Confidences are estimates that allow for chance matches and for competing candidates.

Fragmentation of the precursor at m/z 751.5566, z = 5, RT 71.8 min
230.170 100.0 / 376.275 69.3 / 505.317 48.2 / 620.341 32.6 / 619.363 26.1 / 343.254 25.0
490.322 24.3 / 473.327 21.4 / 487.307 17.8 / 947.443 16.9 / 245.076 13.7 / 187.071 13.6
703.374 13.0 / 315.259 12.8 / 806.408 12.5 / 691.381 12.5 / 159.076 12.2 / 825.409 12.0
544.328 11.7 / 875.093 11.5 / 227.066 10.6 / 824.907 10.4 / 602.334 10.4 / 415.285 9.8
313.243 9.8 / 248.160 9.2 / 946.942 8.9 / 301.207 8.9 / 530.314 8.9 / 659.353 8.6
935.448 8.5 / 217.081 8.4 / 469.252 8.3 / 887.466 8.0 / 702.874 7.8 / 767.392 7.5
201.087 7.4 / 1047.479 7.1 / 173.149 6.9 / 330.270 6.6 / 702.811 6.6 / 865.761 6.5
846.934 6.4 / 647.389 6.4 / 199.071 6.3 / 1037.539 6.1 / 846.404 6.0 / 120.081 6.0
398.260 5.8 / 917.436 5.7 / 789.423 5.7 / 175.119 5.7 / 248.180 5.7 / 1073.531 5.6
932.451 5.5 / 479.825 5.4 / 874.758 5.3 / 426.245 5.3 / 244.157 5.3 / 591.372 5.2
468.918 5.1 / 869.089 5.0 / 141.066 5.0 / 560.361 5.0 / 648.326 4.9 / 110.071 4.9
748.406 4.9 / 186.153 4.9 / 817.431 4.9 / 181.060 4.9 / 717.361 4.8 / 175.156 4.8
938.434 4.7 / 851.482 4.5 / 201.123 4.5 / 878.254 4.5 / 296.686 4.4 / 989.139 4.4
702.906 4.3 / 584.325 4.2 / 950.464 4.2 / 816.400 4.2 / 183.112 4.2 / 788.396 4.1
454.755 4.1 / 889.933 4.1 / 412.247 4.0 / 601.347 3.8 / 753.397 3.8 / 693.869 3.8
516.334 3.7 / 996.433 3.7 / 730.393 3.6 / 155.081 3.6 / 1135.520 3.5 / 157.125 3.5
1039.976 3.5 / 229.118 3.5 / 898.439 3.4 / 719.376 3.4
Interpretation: [+229.1629]-LFEES[+79.9663]DDK[+229.1629]EDEDADGK[+229.1629]EVEDADEK[+229.1629] (confident)
Molecular formula: C144[13C]16H250N31[15N]4O65P
Monoisotopic mass: 3752.7489 Da
Error: -0.6 ppm
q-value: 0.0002
Measured neutral mass: 3752.747 Da
Order taken from the database: S5-A13, G15-V18
Identified fragments: 376.28 y1, 505.32 y2, 620.34 y3, 691.38 y4, 806.41 y5, 935.45 y6, 789.42 y10(2+), 846.93 y11(2+), 343.25 b1, 490.32 b2, 619.36 b3, 748.41 b4, 487.31 y2-H2O, 244.16 y2-H2O(2+), 602.33 y3-H2O, 788.40 y5-H2O, 917.44 y6-H2O, 730.39 b4-H2O, 817.43 b5-H3PO4, 932.45 b6-H3PO4, 1047.48 b7-H3PO4, 702.87 b8-H3PO4(2+), 767.39 b9-H3PO4(2+), 824.91 b10-H3PO4(2+), 946.94 b12-H3PO4(2+), 1039.98 b14-H3PO4(2+), 315.26 a1, 591.37 a3, 159.08 DA-CO internal, 187.07 DA internal, 201.12 EV-CO internal, 217.08 ED-CO internal, 227.07 ED-H2O internal, 229.12 EV internal, 245.08 ED internal, 415.29 GK[+229.1629] internal, 530.31 DGK[+229.1629] internal, 544.33 GK[+229.1629]E internal, 601.35 ADGK[+229.1629] internal, 659.35 DGK[+229.1629]E internal, 717.36 DDK[+229.1629]E internal, 120.08 immonium F, 230.17 intact tag, 703.37 b8-H3PO4(2+) iso1, 825.41 b10-H3PO4(2+) iso1, 947.44 b12-H3PO4(2+) iso1

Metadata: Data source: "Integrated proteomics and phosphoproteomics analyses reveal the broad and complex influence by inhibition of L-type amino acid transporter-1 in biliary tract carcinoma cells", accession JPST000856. This sample is of Homo sapiens origin. Protein cleavage by trypsin. Data were collected on Q Exactive.